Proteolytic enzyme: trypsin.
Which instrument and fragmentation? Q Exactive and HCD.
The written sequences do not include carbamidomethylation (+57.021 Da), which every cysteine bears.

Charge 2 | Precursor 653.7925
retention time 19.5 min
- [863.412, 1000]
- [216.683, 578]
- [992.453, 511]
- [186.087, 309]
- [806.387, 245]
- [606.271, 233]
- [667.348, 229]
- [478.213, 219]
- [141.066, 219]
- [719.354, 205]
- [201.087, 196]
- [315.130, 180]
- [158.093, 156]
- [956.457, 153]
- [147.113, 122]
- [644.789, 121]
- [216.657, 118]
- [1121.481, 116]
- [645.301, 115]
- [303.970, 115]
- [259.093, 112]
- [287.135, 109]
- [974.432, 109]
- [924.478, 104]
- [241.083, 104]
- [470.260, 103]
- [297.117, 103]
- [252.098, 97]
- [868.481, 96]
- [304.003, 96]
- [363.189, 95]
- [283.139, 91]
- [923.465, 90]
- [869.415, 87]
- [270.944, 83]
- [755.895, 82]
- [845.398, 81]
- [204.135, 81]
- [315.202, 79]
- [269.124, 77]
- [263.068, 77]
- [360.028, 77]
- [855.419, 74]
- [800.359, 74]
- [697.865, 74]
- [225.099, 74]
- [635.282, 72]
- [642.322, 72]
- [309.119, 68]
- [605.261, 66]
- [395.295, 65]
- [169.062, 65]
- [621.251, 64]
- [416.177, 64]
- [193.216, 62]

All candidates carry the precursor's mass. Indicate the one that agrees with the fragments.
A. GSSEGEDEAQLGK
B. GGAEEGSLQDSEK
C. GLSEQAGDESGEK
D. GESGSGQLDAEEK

The answer is B, GGAEEGSLQDSEK.

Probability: 0.99
Assignments: 147.113 (y1), 363.189 (y3), 478.213 (y4), 606.271 (y5), 719.354 (y6), 806.387 (y7), 863.412 (y8), 992.453 (y9), 1121.481 (y10), 186.087 (b3), 315.130 (b4), 845.398 (y8-H2O), 974.432 (y9-H2O), 297.117 (b4-H2O), 158.093 (a3), 287.135 (a4), 644.789 (precursor-H2O 2+), 201.087 (internal AE), 241.083 (internal EE-H2O), 259.093 (internal EE)